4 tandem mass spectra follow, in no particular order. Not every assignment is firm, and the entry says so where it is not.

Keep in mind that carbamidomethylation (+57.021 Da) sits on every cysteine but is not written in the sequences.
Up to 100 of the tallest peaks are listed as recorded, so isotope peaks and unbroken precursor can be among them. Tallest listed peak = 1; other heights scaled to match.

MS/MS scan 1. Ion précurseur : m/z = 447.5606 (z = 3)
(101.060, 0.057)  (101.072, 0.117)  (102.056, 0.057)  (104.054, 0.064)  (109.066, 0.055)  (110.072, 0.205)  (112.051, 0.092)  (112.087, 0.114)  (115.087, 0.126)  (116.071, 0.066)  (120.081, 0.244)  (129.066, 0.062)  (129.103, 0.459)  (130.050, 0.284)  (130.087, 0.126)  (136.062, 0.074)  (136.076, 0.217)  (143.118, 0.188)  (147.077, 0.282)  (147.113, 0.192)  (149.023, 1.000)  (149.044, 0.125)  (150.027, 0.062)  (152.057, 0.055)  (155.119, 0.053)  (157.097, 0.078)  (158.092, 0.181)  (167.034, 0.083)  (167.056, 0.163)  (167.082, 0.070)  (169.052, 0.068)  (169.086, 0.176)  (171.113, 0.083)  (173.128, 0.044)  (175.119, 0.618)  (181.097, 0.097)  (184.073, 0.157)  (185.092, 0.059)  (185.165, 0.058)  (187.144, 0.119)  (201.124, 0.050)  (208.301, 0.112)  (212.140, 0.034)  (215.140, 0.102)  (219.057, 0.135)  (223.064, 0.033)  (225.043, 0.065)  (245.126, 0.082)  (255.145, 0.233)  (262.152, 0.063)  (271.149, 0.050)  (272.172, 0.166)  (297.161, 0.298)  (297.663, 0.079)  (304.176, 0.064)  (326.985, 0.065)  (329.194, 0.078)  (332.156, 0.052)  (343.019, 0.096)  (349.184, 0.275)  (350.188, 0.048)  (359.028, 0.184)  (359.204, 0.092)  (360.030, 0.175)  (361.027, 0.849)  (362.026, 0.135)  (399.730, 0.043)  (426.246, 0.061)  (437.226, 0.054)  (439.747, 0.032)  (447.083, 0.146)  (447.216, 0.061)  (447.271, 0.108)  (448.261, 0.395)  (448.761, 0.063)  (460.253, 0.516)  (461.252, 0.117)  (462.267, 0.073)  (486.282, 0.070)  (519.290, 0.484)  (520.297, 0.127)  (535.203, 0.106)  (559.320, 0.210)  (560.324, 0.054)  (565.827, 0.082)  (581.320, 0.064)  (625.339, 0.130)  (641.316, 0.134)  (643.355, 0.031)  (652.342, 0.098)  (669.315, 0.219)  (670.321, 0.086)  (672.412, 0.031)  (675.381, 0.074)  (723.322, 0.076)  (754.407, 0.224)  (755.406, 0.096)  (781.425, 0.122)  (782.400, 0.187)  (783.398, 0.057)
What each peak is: 175.119 -> y1 | 262.152 -> y2 | 349.184 -> y3 | 462.267 -> y4 | 519.290 -> y5 | 675.381 -> y7 | 723.322 -> b7 | 158.092 -> y1-NH3 | 245.126 -> y2-NH3 | 332.156 -> y3-NH3 | 535.203 -> b5-H2O | 625.339 -> b7-H3PO4 | 112.087 -> imm. R-NH3 | 350.188 -> y3 iso1 | 520.297 -> y5 iso1
Call: GRSAT(+79.97)LGVGISSR
Estimated probability: 70%
Lower-ranked matches: GRS(+79.97)ATLGVGISSR 25%
The peaks do not settle the modification site.
Protein match: Kinesin-like protein KIF22 (NCU05028, Q7RX60)

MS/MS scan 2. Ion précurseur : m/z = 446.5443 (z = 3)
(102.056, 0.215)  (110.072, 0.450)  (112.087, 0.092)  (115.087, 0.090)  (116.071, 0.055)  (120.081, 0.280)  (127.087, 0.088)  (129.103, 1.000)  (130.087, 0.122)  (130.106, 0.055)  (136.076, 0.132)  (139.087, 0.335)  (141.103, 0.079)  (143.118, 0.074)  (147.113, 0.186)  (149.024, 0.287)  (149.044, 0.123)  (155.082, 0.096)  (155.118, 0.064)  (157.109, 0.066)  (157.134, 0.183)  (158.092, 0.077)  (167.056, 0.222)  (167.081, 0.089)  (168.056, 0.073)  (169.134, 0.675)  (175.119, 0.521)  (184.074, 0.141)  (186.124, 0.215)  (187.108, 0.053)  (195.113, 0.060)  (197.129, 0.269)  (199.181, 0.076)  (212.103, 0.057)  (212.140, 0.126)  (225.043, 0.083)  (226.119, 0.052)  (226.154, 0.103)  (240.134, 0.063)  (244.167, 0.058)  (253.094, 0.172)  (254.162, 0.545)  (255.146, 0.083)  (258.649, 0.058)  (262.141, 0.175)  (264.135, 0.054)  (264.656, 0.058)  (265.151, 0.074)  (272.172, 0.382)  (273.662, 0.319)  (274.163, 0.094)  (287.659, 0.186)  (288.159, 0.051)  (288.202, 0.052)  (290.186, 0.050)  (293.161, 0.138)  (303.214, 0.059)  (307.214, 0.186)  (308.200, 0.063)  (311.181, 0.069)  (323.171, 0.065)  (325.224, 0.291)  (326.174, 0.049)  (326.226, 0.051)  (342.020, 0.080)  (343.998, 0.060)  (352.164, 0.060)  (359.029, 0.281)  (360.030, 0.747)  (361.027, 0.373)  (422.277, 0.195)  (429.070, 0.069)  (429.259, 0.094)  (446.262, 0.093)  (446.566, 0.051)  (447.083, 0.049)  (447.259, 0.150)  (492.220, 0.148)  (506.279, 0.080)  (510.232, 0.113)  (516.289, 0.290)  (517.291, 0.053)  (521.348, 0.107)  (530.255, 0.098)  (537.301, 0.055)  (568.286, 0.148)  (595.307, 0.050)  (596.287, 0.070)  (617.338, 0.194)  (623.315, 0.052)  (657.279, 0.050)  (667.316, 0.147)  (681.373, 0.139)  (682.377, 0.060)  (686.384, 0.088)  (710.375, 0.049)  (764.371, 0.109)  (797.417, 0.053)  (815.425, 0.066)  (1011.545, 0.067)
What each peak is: 175.119 -> y1 | 303.214 -> y2 | 253.094 -> b2 | 352.164 -> b3 | 510.232 -> b5 | 623.315 -> b6 | 157.109 -> y1-H2O | 158.092 -> y1-NH3 | 429.259 -> y4-H2O | 516.289 -> y5-H3PO4 | 258.649 -> y5-H3PO4++ | 617.338 -> y6-H3PO4 | 492.220 -> b5-H2O | 110.072 -> imm. H | 112.087 -> imm. R-NH3 | 517.291 -> y5-H3PO4 iso1
Call: HDVGTLTS(+79.97)GSKR
Estimated probability: 50%
Lower-ranked matches: HDVGTLTSGS(+79.97)KR 45%
The peaks do not settle the modification site.
Protein match: AMI1 protein (eat-3, Q7SDY4)

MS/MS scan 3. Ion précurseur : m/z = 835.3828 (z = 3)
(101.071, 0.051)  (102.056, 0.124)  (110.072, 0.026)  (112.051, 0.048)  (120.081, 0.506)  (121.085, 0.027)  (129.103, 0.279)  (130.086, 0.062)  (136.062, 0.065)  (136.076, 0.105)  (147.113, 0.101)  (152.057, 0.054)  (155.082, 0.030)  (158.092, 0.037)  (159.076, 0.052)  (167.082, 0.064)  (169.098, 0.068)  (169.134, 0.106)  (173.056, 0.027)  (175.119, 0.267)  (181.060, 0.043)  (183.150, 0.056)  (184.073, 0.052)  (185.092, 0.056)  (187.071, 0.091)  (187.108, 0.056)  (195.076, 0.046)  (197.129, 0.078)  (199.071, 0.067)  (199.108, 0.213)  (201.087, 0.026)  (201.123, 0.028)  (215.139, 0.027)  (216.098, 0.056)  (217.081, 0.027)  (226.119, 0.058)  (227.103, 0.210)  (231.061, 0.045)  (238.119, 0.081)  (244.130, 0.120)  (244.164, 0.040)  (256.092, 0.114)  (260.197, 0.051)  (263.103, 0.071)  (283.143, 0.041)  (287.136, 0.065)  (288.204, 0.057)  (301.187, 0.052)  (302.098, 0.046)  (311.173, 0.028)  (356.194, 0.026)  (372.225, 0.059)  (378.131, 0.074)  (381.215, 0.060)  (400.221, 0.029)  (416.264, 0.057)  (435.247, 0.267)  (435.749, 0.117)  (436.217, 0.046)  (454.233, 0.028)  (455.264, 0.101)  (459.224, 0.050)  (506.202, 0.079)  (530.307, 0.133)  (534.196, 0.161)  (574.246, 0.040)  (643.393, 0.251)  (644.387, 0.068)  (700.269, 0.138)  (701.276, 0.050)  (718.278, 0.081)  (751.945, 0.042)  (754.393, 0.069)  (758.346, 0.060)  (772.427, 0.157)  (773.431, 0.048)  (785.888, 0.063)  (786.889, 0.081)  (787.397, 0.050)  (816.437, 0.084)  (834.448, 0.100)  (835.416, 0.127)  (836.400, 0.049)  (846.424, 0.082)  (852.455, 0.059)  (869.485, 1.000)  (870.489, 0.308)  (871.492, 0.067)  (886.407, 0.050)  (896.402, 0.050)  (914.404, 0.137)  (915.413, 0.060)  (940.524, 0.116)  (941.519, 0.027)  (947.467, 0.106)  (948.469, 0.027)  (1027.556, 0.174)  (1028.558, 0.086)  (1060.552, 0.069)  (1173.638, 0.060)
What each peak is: 175.119 -> y1 | 288.204 -> y2 | 416.264 -> y3 | 530.307 -> y4 | 643.393 -> y5 | 772.427 -> y6 | 869.485 -> y7 | 435.247 -> y7++ | 940.524 -> y8 | 1027.556 -> y9 | 199.108 -> b2 | 534.196 -> b5 | 718.278 -> b7 | 914.404 -> b9 | 158.092 -> y1-NH3 | 852.455 -> y7-NH3 | 436.217 -> b5-H3PO4 | 700.269 -> b7-H2O | 816.437 -> b9-H3PO4 | 896.402 -> b9-H2O | 506.202 -> a5 | 886.407 -> a9 | 159.076 -> internal SA | 167.082 -> internal PS-H2O | 169.098 -> internal PA | 169.134 -> internal PV-CO | 173.056 -> internal DG | 185.092 -> internal PS | 187.071 -> internal GE | 197.129 -> internal PV | 199.071 -> internal ES-H2O | 217.081 -> internal ES | 227.103 -> internal PE | 231.061 -> internal DD | 263.103 -> internal FD | 302.098 -> internal DGE | 356.194 -> internal LNQ | 378.131 -> internal FDD | 381.215 -> internal PSPV | 454.233 -> internal PELN | 459.224 -> internal PVFD | 101.071 -> imm. Q | 102.056 -> imm. E | 120.081 -> imm. F | 121.085 -> imm. F iso1 | 435.749 -> y7++ iso1 | 701.276 -> b7-H2O iso1 | 773.431 -> y6 iso1 | 870.489 -> y7 iso1 | 871.492 -> y7 iso2 | 915.413 -> b9 iso1 | 941.519 -> y8 iso1 | 1028.558 -> y9 iso1
Call: TPS(+79.97)PAPSPVFDDGESAPELNQLR
Estimated probability: 85%
Lower-ranked matches: TPSPAPS(+79.97)PVFDDGESAPELNQLR 10%
The peaks do not settle the modification site.
Calculated monoisotopic mass: 2503.1268 Da; Mass error: -0.1 ppm; Share of listed intensity explained: 67%; Protein match: Delta 8-(E)-sphingolipid desaturase (NCU02408, Q7S476)

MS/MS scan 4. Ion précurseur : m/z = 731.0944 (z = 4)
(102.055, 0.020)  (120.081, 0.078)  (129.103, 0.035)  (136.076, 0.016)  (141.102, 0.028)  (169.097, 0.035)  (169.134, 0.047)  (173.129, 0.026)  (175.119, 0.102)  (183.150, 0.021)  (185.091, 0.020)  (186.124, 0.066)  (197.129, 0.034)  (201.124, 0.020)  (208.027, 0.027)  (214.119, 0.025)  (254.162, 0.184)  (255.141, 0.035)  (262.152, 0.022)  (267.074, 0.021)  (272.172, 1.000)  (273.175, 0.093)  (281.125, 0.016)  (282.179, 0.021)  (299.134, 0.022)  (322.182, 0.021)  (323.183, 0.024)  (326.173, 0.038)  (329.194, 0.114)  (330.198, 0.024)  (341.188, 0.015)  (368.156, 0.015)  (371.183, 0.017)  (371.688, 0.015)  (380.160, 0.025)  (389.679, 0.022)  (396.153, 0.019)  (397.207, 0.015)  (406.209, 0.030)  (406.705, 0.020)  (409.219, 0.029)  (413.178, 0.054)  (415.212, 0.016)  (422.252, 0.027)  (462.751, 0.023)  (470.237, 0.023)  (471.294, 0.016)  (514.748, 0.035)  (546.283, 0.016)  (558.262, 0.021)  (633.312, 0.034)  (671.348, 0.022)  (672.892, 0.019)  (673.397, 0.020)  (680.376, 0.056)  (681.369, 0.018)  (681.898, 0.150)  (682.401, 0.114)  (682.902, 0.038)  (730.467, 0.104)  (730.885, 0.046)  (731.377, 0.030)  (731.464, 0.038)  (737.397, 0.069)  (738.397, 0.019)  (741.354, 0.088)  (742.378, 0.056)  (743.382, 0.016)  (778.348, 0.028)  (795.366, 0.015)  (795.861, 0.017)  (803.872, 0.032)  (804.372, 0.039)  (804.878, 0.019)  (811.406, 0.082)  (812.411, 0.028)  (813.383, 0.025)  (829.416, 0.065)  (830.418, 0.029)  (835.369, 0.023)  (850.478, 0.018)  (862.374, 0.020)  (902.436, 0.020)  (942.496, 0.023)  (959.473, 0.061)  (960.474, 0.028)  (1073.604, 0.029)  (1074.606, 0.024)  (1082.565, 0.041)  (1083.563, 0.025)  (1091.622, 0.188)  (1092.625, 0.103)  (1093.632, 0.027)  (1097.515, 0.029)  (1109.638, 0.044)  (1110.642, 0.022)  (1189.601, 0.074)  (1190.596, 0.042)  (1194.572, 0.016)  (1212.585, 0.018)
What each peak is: 175.119 -> y1 | 262.152 -> y2 | 409.219 -> y3 | 546.283 -> y4 | 633.312 -> y5 | 959.473 -> y8 | 558.262 -> b5 | 671.348 -> b6 | 742.378 -> b7 | 829.416 -> b8 | 415.212 -> b8++ | 942.496 -> b9 | 514.748 -> y9-H3PO4++ | 1212.585 -> y11-H3PO4 | 811.406 -> b8-H2O | 406.209 -> b8-H2O++ | 406.705 -> b8-NH3++ | 462.751 -> b9-H2O++ | 1082.565 -> b11-H2O | 102.055 -> a1 | 281.125 -> internal PSN-H2O | 299.134 -> internal PSN | 413.178 -> internal PSNN | 120.081 -> imm. F | 743.382 -> b7 iso1 | 812.411 -> b8-H2O iso1 | 830.418 -> b8 iso1 | 960.474 -> y8 iso1 | 1083.563 -> b11-H2O iso1
Call: ERGNTLASIASVPSNNPSS(+79.97)PTQSHFSR
Estimated probability: 98%
Calculated monoisotopic mass: 2920.3465 Da; Mass error: +0.7 ppm; Share of listed intensity explained: 21%; Protein match: RNA binding protein Jsn1 (NCU06199, Q7SBC4)

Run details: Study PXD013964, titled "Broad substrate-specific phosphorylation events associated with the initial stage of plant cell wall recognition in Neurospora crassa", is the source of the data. In terms of species, the sample is from Neurospora crassa. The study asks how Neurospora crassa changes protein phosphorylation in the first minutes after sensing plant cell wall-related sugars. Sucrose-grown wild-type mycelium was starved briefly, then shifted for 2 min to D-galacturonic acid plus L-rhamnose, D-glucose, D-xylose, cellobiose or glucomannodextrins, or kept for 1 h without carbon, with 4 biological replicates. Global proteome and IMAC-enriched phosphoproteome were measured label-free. Enzymatic digestion was performed using trypsin. Instrument = Q Exactive.